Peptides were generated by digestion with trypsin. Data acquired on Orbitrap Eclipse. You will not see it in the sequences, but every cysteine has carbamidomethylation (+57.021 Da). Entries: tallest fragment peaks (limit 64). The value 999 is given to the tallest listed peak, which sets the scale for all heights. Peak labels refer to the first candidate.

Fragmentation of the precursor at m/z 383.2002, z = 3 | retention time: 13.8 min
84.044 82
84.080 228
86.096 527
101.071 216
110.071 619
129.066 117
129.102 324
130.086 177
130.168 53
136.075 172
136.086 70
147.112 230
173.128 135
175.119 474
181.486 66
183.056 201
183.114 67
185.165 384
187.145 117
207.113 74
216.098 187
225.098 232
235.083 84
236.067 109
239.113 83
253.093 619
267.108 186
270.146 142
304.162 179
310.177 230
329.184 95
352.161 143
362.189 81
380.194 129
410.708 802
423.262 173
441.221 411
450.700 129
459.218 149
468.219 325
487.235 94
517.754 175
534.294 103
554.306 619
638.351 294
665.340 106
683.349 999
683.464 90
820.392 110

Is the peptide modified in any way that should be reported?
No modifications to list.

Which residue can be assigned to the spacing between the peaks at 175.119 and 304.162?
gap=129.043; residue=glutamate (E); residue mass=129.043

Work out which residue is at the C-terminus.
Arginine (R).

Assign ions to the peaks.
y1+: 175.119
y2+: 304.162
y3+: 441.221
y4+: 554.306
y5+: 683.349
y6++: 410.708
y7++: 468.219
y8++: 517.754
y5-H2O+: 665.340
y7-H2O++: 459.218
b3-H2O+: 310.177
a2+: 185.165
internal-DH-CO: 225.098
internal-HE-CO: 239.113
internal-DH: 253.093
internal-HE: 267.108
internal-VDH: 352.161
internal-HEL: 380.194
immonium E-H2O: 84.044
immonium L/I: 86.096
immonium H: 110.071

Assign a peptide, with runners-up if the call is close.
LVDHELHER
How sure: 0.99

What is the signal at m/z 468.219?
That's y7++ at m/z 468.219, in other words the last 7 residues (DHELHER), charge 2+.

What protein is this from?
Fructokinase-like 2 (KIW84_023860, A0A9D4YIK8, Pisum sativum), residues 237 to 245.